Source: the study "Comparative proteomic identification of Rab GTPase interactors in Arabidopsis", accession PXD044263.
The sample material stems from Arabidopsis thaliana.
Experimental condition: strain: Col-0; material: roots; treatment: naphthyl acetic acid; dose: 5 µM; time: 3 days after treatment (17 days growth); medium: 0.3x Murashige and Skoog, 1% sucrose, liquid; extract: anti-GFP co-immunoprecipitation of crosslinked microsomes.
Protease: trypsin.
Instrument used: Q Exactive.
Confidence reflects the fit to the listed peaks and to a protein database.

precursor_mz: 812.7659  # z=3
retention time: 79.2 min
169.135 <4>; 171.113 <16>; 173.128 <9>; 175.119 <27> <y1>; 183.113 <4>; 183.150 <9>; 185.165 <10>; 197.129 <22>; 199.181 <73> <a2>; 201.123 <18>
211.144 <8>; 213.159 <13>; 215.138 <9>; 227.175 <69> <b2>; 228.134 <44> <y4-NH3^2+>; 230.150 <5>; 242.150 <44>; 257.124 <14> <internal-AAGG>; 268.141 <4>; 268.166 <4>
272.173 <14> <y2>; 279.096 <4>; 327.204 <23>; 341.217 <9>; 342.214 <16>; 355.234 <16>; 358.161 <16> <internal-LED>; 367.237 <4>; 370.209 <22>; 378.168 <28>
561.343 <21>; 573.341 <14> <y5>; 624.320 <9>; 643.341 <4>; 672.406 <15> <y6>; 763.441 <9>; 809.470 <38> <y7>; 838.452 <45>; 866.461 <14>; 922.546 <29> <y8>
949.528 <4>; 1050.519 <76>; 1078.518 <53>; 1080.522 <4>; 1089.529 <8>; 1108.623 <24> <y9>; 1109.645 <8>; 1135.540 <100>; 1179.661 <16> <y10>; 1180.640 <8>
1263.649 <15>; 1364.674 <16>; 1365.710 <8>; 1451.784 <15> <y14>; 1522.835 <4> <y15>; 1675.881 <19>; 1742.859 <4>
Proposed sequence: LLEDLTASAAGGSAAWLHVTSLPR [probable]
Elemental formula: C108H174N30O34; Calculated monoisotopic mass: 2435.2809 Da; Precursor error: -2.1 ppm; Backbone bonds with an ion: 11 of 23; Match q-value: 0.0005